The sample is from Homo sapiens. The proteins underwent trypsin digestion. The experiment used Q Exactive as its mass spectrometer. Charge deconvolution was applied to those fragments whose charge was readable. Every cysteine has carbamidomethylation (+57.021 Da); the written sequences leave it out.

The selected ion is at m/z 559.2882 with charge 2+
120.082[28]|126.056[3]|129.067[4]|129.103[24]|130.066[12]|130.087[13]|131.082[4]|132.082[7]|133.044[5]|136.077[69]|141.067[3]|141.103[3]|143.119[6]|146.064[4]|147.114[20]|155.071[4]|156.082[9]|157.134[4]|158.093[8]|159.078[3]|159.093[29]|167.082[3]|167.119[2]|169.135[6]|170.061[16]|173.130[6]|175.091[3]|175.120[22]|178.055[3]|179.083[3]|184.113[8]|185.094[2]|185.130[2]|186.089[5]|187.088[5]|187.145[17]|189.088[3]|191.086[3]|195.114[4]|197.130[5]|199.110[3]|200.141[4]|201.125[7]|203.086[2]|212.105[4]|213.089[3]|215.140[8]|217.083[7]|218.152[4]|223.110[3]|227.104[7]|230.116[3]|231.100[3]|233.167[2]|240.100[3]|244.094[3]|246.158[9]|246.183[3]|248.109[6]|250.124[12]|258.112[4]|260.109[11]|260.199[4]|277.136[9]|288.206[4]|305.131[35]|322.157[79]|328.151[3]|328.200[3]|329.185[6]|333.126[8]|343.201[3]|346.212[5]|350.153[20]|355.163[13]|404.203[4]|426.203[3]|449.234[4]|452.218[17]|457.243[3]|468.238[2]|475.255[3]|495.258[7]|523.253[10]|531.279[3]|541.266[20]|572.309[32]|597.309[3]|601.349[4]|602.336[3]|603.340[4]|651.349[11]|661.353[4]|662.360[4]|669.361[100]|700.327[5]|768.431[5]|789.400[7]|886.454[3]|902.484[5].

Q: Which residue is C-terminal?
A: Lysine [K].

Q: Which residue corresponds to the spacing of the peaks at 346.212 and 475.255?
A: The two peaks differ by 129.043; this matches glutamate (E), residue mass 129.043.

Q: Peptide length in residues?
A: It contains 9 residues.

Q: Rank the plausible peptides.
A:
1. WYVPPEQAK, confident, 99%

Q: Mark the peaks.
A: {"y1-H2O": 129.10, "y1-NH3": 130.09, "Imm-Y": 136.08, "y1": 147.11, "Imm-W": 159.09, "int PP-CO": 167.12, "int VP-CO": 169.14, "int PP": 195.11, "int VP": 197.13, "int PE-CO": 199.11, "y2-H2O": 200.14, "y2-NH3": 201.13, "y2": 218.15, "int PE": 227.10, "int EQ-CO": 230.12, "int EQ-H2O": 240.10, "int EQ": 258.11, "a2": 322.16, "y3-H2O": 328.20, "y3-NH3": 329.19, "y3": 346.21, "b2": 350.15, "int PEQ": 355.16, "int PEQA": 426.20, "int PPEQ": 452.22, "y4-H2O": 457.24, "y4": 475.26, "int PPEQA": 523.25, "y5": 572.31, "y6-H2O": 651.35, "y6": 669.36, "y7": 768.43}

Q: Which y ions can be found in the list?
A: y1, y2, y3, y4, y5, y6 and y7.

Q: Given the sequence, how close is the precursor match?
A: Using the theoretical m/z of 559.2875, one obtains an error of +1.3 ppm.

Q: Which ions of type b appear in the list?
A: b2.

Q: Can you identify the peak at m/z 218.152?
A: At m/z 218.152: y2, corresponding to the last 2 residues (AK), charge 1+.